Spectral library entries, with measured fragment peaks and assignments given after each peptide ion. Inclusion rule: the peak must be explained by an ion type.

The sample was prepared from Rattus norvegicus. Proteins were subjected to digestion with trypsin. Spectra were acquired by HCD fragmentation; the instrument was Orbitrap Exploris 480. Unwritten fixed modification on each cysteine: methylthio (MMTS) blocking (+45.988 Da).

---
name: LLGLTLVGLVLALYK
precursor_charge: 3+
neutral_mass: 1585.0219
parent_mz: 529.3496
peak_list:
- [876.554, 1000, "y8"]
- [607.381, 955, "y5"]
- [706.449, 826, "y6"]
- [494.297, 532, "y4"]
- [199.180, 497, "a2"]
- [310.176, 400, "y2"]
- [480.318, 371, "b5-H2O"]
- [498.330, 291, "b5"]
- [143.118, 287, "internal-LG-CO"]
- [611.412, 254, "b6"]
- [227.176, 254, "b2"]
- [975.626, 225, "y9"]
- [423.259, 214, "y3"]
- [147.113, 210, "y1"]
- [767.503, 202, "b8"]
- [171.113, 191, "internal-LG"]
- [185.165, 188, "internal-LV-CO"]
- [385.244, 187, "internal-LGLT"]
- [284.199, 182, "b3"]
- [593.398, 177, "b6-H2O"]
- [272.160, 173, "internal-GLT"]
- [819.532, 171, "y7"]
- [270.182, 163, "internal-LVG"]
- [749.493, 143, "b8-H2O"]
- [254.150, 139, "internal-GLT-H2O"]
- [213.160, 136, "internal-LV"]
- [397.281, 128, "b4"]
- [470.334, 125, "a5"]
- [129.102, 120, "y1-H2O"]
Confidence in the match: almost certain

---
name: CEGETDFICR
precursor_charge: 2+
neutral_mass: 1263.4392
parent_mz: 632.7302
peak_list:
- [986.407, 1000, "y8"]
- [120.081, 945, "imm. F"]
- [251.052, 695, "a2"]
- [800.345, 481, "y6"]
- [175.119, 333, "y1"]
- [584.268, 315, "y4"]
- [279.047, 315, "b2"]
- [699.297, 234, "y5"]
- [324.116, 147, "y2"]
- [336.069, 131, "b3"]
- [437.201, 129, "y3"]
- [929.390, 123, "y7"]
Confidence in the match: almost certain

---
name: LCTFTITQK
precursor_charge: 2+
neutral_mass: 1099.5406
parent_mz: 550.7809
peak_list:
- [120.081, 1000, "imm. F"]
- [235.094, 420, "a2"]
- [838.467, 404, "y7"]
- [129.102, 264, "y1-H2O"]
- [221.129, 264, "internal-TF-CO"]
- [590.351, 254, "y5"]
- [987.467, 236, "y8"]
- [147.113, 213, "y1"]
- [249.123, 204, "internal-TF"]
- [737.422, 201, "y6"]
- [376.219, 178, "y3"]
- [263.088, 172, "b2"]
- [410.732, 151, "y7-H2O++"]
- [130.086, 113, "y1-NH3"]
- [350.171, 99, "internal-TFT"]
- [197.128, 97, "internal-TI-H2O"]
- [489.302, 79, "y4"]
- [215.140, 77, "internal-TI"]
Confidence in the match: almost certain

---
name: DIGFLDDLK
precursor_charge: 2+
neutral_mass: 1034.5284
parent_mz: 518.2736
peak_list:
- [201.123, 1000, "a2"]
- [807.424, 576, "y7"]
- [120.081, 263, "imm. F"]
- [229.118, 139, "b2"]
- [603.337, 119, "y5"]
- [490.255, 109, "y4"]
- [260.197, 93, "y2"]
- [147.113, 71, "y1"]
- [286.140, 52, "b3"]
- [129.102, 52, "y1-H2O"]
- [375.224, 46, "y3"]
- [750.401, 45, "y6"]
- [344.144, 35, "internal-LDD"]
Confidence in the match: almost certain

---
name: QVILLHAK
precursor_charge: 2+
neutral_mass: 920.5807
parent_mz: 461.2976
peak_list:
- [110.071, 1000, "imm. H"]
- [147.113, 665, "y1"]
- [129.102, 551, "y1-H2O"]
- [452.295, 372, "precursor-H2O++"]
- [130.086, 353, "y1-NH3"]
- [694.459, 280, "y6"]
- [200.139, 228, "a2"]
- [452.791, 220, "precursor-NH3++"]
- [468.293, 190, "y4"]
- [218.150, 144, "y2"]
- [355.211, 130, "y3"]
- [341.221, 121, "b3"]
Confidence in the match: almost certain